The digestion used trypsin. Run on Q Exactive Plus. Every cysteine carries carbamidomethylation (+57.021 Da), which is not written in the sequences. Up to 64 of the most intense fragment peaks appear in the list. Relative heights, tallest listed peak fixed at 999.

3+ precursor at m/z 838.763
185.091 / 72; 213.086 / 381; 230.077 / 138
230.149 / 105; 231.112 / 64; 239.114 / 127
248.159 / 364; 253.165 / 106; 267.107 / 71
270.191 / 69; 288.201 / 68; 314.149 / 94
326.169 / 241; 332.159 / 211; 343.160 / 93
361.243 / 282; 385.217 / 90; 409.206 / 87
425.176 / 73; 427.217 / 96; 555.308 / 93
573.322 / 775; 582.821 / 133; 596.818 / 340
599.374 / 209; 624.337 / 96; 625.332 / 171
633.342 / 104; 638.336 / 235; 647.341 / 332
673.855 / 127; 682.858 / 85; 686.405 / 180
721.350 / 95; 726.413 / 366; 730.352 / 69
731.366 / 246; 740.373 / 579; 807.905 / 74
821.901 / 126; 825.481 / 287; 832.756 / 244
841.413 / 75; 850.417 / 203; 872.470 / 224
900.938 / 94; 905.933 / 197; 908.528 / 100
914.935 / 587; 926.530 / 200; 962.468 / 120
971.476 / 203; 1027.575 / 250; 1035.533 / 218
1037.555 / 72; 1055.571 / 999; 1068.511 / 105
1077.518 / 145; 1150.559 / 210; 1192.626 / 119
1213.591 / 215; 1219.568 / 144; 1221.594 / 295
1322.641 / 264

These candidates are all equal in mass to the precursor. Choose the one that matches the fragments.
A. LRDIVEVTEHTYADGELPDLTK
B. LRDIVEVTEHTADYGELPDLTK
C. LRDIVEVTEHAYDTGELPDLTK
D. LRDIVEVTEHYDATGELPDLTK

B, peptide LRDIVEVTEHTADYGELPDLTK. Count of matched b and y ions: 22 for A, 26 for B, 20 for C and 20 for D.

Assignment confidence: high
Ions assigned: 248.159 [y2]; 361.243 [y3]; 573.322 [y5]; 686.405 [y6]; 872.470 [y8]; 1035.533 [y9]; 1150.559 [y10]; 1221.594 [y11]; 1322.641 [y12]; 730.352 [y13++]; 270.191 [b2]; 385.217 [b3]; 726.413 [b6]; 825.481 [b7]; 926.530 [b8]; 1055.571 [b9]; 1192.626 [b10]; 596.818 [b10++]; 647.341 [b11++]; 682.858 [b12++]; 740.373 [b13++]; 821.901 [b14++]; 850.417 [b15++]; 914.935 [b16++]; 971.476 [b17++]; 1077.518 [b19++]; 230.149 [y2-H2O]; 555.308 [y5-H2O]; 721.350 [y13-H2O++]; 253.165 [b2-NH3]; 1037.555 [b9-H2O]; 638.336 [b11-H2O++]; 673.855 [b12-H2O++]; 731.366 [b13-H2O++]; 841.413 [b15-H2O++]; 905.933 [b16-H2O++]; 962.468 [b17-H2O++]; 1068.511 [b19-H2O++]; 1027.575 [a9]; 832.756 [parent-H2O+++]; 185.091 [internal PD-CO]; 213.086 [internal PD]; 239.114 [internal HT]; 267.107 [internal EH]; 326.169 [internal LPD]; 425.176 [internal HTAD]; 427.217 [internal PDLT]